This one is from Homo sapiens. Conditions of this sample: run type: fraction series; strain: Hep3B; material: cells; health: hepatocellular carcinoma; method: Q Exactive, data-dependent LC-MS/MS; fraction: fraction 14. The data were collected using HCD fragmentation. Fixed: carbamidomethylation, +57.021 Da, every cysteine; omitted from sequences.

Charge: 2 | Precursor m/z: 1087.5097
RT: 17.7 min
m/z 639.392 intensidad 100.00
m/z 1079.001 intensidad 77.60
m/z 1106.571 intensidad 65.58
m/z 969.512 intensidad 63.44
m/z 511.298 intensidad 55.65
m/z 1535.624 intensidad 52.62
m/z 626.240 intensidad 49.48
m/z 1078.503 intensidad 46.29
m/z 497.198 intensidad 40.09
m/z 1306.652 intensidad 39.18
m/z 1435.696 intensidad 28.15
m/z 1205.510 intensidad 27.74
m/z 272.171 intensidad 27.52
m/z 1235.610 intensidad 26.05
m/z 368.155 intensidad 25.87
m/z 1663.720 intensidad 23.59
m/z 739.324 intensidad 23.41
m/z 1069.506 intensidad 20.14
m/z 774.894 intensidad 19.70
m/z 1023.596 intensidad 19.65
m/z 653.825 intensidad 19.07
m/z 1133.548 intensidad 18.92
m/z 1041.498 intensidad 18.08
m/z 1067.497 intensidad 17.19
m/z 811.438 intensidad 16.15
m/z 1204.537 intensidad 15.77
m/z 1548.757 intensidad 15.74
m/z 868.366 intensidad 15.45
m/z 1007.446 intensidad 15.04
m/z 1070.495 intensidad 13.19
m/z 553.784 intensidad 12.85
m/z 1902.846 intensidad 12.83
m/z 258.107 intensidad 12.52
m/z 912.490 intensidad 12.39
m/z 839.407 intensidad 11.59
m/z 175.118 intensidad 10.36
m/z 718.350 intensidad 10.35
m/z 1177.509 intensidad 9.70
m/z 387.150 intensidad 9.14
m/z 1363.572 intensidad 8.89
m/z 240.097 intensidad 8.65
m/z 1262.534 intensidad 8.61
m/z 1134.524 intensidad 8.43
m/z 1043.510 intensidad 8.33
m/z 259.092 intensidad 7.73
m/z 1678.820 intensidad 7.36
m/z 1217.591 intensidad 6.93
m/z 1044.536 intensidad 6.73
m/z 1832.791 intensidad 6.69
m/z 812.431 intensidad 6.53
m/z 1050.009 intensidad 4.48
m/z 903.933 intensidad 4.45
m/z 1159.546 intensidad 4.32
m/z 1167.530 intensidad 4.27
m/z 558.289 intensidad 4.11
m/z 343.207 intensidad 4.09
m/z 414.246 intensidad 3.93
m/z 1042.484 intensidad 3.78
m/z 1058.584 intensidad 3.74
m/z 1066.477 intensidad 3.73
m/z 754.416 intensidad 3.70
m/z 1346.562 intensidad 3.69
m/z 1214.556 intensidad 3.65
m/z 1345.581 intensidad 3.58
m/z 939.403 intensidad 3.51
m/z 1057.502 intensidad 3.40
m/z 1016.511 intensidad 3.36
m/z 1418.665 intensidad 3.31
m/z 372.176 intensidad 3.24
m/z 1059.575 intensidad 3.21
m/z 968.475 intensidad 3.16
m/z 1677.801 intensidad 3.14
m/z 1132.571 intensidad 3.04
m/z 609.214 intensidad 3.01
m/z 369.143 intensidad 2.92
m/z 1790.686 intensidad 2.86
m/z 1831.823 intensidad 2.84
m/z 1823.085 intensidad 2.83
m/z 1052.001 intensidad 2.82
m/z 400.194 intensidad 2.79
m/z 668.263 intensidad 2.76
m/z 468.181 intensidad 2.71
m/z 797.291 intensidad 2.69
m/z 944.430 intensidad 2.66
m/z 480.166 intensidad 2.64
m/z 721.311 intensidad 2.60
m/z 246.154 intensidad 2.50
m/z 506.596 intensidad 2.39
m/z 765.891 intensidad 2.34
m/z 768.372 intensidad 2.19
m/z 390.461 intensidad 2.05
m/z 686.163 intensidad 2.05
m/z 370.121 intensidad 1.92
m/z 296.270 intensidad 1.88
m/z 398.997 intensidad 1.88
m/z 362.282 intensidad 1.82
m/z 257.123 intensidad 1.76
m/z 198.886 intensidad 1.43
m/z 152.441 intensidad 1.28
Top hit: [Gln->pyro-Glu]-QQQEELEAEHGTGDKPAAPR
Match confidence: 99%
PTMs: cyclisation to pyroglutamate on the N-terminus
Molecular formula: C90H140N28O35
Theoretical neutral mass: 2173.0036 Da
Error: +0.6 ppm
Explained intensity: 79%
Protein's organism: Homo sapiens
Measured neutral mass: 2173.005 Da
Peaks accounted for: y1 175.12, b2 240.10, internal QQ 257.12, internal QE 258.11, internal EE 259.09, y2 272.17, y3 343.21, b3 368.16, internal QEE-H2O 369.14, internal EEL 372.18, internal QEE 387.15, y4 414.25, b4-NH3 480.17, b4 497.20, y5 511.30, y11++ 553.78, b5-NH3 609.21, b5 626.24, y6 639.39, y13++ 653.83, y14++ 718.35, b6-H2O 721.31, b6 739.32, y7 754.42, y15-H2O++ 765.89, y15++ 774.89, y8 811.44, y16++ 839.41, b7 868.37, y17++ 903.93, y9 912.49, b8 939.40, y10 969.51, p-H2O++ 1078.50, p-NH3++ 1079.00, y11 1106.57, a10 1177.51, b10 1205.51, y12-H2O 1217.59, y12 1235.61, b11 1262.53, y13 1306.65, b12-H2O 1345.58, b12-NH3 1346.56, b12 1363.57, y14-NH3 1418.67, y14 1435.70, b14 1535.62, y15 1548.76, b15 1663.72, y16 1677.80, b17 1831.82, b18 1902.85